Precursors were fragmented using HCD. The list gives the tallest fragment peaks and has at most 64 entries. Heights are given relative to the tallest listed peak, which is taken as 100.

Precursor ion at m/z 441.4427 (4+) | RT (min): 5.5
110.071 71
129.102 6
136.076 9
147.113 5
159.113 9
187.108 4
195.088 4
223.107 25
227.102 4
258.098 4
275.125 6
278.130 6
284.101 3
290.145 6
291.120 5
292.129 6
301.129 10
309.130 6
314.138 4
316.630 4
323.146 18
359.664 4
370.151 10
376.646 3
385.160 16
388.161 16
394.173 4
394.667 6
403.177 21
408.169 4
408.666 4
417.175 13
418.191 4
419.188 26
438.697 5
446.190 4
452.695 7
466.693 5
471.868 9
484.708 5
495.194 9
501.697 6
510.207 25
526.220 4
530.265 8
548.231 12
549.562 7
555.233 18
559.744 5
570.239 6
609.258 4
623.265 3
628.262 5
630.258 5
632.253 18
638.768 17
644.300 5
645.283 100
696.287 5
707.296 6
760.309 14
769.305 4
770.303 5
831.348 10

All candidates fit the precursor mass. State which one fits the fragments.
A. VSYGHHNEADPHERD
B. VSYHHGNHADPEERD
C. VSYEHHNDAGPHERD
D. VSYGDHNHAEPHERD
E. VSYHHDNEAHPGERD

Final answer: B, VSYHHGNHADPEERD. A count of matched b and y ions gives 9 for A, 16 for B, 8 for C, 8 for D and 9 for E.

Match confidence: very strong
Identified fragments: 110.07: H immonium; 136.08: Y immonium; 159.11: a2+; 187.11: b2+; 195.09: internal HG; 227.10: internal PE; 275.13: internal HH; 290.15: y2+; 301.13: internal YH; 309.13: internal HGN; 314.14: y5-H2O++; 323.15: y5++; 370.15: internal SYH-H2O; 388.16: internal SYH; 419.19: y3+; 446.19: internal HHGN; 471.87: y12+++; 484.71: y8++; 526.22: y13+++; 548.23: y4+; 555.23: y14+++; 559.74: b10++; 570.24: y10++; 628.26: y5-NH3+; 630.26: y11-NH3++; 638.77: y11++; 645.28: y5+; 707.30: y12++; 760.31: y6+; 831.35: y7+